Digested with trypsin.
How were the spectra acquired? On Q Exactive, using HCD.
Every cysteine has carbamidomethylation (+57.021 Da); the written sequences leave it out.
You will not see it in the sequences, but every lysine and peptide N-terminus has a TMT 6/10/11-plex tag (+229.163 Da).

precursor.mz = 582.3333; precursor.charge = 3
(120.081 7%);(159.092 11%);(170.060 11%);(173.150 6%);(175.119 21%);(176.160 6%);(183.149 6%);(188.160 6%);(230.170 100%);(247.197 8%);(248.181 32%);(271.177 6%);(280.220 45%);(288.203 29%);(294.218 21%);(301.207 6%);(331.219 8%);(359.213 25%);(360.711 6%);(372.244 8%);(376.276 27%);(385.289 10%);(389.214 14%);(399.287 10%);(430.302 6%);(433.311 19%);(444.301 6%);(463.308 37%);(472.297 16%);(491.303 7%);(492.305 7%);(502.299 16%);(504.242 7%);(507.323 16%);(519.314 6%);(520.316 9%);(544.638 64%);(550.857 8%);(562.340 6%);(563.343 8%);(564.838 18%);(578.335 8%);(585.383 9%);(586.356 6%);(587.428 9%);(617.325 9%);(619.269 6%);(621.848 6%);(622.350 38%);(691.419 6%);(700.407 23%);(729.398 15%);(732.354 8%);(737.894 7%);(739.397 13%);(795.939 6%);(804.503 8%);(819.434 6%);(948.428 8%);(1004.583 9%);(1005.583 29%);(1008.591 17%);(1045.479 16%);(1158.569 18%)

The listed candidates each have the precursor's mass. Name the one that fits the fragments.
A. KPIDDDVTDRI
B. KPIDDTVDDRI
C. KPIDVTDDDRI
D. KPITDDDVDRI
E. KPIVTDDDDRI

Option D.

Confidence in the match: 99%
Marked peaks: 230.170 (intact tag); 271.177 (y2-NH3); 288.203 (y2); 294.218 (b1^2+); 399.287 (b3^2+); 502.299 (y4); 507.323 (b5^2+); 564.838 (b6^2+); 587.428 (b1); 617.325 (y5); 622.350 (b7^2+); 729.398 (b9^2+); 732.354 (y6); 948.428 (y8); 1158.569 (y10)